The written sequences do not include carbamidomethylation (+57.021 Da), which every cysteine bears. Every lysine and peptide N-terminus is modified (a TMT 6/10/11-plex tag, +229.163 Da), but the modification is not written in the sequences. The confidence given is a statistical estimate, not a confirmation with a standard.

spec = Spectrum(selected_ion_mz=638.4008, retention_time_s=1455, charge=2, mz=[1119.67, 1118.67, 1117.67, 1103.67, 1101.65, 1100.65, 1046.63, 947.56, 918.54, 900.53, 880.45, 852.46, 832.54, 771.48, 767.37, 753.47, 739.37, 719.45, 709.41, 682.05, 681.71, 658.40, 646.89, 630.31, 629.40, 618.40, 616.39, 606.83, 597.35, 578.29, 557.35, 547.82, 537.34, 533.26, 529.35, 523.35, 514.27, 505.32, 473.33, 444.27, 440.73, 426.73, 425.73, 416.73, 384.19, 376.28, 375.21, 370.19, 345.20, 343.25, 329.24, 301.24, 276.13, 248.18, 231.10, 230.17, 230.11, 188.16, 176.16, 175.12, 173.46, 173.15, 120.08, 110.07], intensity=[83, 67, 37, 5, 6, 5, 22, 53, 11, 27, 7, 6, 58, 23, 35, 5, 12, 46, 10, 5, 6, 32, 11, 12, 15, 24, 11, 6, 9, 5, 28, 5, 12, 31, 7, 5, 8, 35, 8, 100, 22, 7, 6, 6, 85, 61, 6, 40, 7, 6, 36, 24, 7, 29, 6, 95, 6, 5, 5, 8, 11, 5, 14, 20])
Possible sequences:
* VDITIEK (99%)
Formula: C52[13C]8H104N10[15N]2O17
Error: +1.5 ppm
Protein match: Protein disulfide-isomerase-like protein of the testis (PDILT, Q8N807)
Protein's organism: Homo sapiens
Observed mass: 1274.787 Da
Assigned peaks: 376.28 [y(1)], 505.32 [y(2)], 618.40 [y(3)], 719.45 [y(4)], 832.54 [y(5)], 947.56 [y(6)], 329.24 [b(1)], 444.27 [b(2)], 557.35 [b(3)], 658.40 [b(4)], 771.48 [b(5)], 900.53 [b(6)], 753.47 [b(5)-18], 301.24 [a(1)], 529.35 [a(3)], 629.40 [precursor-18(2+)], 230.17 [cleaved tag]

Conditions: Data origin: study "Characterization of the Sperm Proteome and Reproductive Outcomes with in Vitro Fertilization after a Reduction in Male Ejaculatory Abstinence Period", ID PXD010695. The sample was prepared from Homo sapiens. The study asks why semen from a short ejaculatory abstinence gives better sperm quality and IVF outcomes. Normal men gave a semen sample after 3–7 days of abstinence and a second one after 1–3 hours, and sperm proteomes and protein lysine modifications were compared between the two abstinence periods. The sample: material: sperm from semen; clinical group: normal. Protease used: trypsin. Instrument: Orbitrap Fusion (fragmentation by HCD).